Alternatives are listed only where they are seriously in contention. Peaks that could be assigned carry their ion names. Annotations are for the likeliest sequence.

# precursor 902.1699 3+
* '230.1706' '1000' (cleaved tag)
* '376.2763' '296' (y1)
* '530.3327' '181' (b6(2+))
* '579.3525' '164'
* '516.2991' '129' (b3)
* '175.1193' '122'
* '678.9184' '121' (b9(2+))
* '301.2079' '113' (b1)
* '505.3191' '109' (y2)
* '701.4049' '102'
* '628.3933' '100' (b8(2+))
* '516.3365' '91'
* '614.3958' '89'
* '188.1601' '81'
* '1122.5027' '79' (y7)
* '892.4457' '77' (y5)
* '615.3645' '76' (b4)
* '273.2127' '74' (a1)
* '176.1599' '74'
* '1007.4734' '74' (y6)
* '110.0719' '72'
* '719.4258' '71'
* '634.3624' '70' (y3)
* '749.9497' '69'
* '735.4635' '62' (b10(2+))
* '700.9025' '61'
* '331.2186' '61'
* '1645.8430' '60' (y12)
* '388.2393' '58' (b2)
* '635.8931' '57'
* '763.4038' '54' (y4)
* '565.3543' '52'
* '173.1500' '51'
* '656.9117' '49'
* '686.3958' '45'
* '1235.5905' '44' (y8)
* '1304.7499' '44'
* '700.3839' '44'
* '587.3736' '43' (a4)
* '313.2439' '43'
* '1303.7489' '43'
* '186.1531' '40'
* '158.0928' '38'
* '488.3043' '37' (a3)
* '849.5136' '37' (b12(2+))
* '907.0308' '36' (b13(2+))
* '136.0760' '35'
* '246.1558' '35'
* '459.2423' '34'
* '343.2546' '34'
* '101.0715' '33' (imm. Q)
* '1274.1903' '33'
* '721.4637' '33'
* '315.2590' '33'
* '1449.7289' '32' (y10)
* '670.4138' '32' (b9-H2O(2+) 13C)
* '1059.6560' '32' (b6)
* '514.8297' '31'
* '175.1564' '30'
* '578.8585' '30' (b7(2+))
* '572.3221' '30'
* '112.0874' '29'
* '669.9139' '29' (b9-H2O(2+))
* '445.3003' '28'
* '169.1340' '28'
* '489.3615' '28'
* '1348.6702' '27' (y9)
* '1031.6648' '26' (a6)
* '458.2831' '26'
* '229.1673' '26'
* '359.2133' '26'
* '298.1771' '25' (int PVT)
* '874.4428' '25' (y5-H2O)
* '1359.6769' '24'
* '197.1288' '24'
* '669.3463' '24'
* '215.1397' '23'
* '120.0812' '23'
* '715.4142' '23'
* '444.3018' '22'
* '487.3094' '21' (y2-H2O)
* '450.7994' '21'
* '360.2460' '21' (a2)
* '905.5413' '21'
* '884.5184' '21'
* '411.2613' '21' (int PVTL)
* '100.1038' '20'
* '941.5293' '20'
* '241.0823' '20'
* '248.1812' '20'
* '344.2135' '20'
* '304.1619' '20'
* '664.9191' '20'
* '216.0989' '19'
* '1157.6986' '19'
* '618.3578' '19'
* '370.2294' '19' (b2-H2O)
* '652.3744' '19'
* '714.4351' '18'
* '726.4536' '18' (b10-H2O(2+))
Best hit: [+229.1629]-ASQVSK[+229.1629]PVTLIDDEEEEK[+229.1629]
Confidence: high, 99%
Runners-up: none close
Molecular formula: C109[13C]12H201N24[15N]3O41; Theoretical neutral mass: 2703.4787 Da; Precursor error: +3.4 ppm; Backbone bonds with an ion: 16 of 17; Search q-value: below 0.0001; Measured neutral mass: 2703.488 Da; Stretches of unproven order: S5-K6

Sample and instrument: Source species: Mus musculus. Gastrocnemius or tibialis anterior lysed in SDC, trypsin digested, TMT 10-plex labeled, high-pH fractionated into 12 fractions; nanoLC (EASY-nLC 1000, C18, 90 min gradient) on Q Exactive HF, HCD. Sample conditions: material: skeletal muscle. Protease: trypsin. The instrument used was Q Exactive HF.